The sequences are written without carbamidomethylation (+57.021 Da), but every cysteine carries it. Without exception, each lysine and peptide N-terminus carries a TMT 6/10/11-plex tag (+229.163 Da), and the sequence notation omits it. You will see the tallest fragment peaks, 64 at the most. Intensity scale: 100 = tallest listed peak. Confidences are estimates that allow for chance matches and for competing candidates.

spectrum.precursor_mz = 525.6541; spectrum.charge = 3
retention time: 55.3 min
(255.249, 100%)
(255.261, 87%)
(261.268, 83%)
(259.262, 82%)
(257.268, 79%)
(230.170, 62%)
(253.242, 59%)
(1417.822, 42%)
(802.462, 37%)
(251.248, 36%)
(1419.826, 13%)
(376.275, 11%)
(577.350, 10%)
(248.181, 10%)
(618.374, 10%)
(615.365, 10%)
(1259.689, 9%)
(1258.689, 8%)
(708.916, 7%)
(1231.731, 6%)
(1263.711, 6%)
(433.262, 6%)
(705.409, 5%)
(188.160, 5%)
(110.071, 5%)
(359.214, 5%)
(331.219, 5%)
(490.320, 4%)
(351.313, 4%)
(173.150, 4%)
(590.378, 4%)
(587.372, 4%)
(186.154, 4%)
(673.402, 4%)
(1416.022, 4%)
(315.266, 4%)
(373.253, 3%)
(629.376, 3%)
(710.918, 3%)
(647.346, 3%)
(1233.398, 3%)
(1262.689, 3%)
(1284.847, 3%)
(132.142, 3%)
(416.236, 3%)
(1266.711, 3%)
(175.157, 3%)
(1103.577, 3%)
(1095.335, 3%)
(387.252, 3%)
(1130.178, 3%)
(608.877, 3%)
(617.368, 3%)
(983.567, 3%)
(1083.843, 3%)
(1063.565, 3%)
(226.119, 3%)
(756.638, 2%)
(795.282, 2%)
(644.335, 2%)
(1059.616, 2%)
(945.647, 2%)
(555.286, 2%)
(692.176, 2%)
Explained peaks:
m/z 376.275: y1
m/z 490.320: y2
m/z 577.350: y3
m/z 705.409: y4
m/z 802.462: y5
m/z 608.877: y7(2+)
m/z 359.214: b1
m/z 416.236: b2
m/z 387.252: b3(2+)
m/z 331.219: a1
m/z 230.170: cleaved tag
Candidate peptides:
1. EGKPQSNK 90%
Modifications: only the fixed ones; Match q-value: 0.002; Protein: Large ribosomal subunit protein bL35m (MGAL_10B063424, A0A8B6F2S9); Location: 91-98; Protein's organism: Mytilus galloprovincialis

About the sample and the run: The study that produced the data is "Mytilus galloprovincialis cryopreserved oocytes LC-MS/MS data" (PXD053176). Taxon: Mytilus galloprovincialis. Sample details: material: oocytes; multiplexed conditions: seawater control, DMSO 1.5 M, ethylene glycol 1.5 M, each cryoprotectant with flash freezing or monitored slow freezing; fraction: 5. The sample was digested using trypsin. Mass spectrometer used: LTQ Orbitrap Elite.